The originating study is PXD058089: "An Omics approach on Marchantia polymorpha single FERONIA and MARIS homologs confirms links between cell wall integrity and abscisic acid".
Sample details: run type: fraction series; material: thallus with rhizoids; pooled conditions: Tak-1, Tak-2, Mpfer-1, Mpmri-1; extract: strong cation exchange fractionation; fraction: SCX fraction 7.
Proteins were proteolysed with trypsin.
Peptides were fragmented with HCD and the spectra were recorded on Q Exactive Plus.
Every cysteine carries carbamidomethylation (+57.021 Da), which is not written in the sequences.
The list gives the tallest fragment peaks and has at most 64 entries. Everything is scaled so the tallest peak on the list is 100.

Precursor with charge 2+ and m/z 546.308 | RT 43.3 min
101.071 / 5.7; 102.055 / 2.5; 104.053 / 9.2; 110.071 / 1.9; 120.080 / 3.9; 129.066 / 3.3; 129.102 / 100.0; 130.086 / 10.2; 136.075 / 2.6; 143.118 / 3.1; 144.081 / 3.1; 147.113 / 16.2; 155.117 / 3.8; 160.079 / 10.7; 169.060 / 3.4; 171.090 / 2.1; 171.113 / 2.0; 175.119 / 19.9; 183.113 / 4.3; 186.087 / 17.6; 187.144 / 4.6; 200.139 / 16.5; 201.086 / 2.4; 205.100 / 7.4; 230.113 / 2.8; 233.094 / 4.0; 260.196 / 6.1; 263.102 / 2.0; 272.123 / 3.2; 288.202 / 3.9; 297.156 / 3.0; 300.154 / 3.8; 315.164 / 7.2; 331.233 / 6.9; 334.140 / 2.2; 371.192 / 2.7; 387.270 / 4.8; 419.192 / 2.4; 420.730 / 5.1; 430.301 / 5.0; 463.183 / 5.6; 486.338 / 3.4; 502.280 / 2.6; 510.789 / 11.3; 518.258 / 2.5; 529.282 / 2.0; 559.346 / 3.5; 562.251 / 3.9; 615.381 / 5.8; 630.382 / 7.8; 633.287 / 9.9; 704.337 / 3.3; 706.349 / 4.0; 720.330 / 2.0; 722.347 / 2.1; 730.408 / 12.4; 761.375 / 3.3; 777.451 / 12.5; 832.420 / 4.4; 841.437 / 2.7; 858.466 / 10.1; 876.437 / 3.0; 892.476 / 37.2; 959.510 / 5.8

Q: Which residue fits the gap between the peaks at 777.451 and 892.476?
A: Gap 115.025: aspartate (D), residue mass 115.027.

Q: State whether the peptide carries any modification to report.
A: No, none to report.

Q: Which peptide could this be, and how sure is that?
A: AKDFAEVAIK 99%

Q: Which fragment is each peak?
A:
y1: 147.11
y2: 260.20
y3: 331.23
y4: 430.30
y5: 559.35
y6: 630.38
y7: 777.45
y8: 892.48
y9++: 510.79
b2: 200.14
b3: 315.16
b7: 761.38
b8: 832.42
y1-H2O: 129.10
y1-NH3: 130.09
y9-NH3++: 502.28
b2-NH3: 183.11
b3-H2O: 297.16
internal AEV: 300.15
internal DFA: 334.14
internal AEVA: 371.19
internal DFAE: 463.18
Imm-E: 102.06
Imm-F: 120.08

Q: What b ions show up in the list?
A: b2, b3, b7 and b8.

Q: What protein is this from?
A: Uncharacterized protein (AXG93_1231s1040, A0A176VRN6), residues 329 to 338 (not unique: other genes encoding it, 1).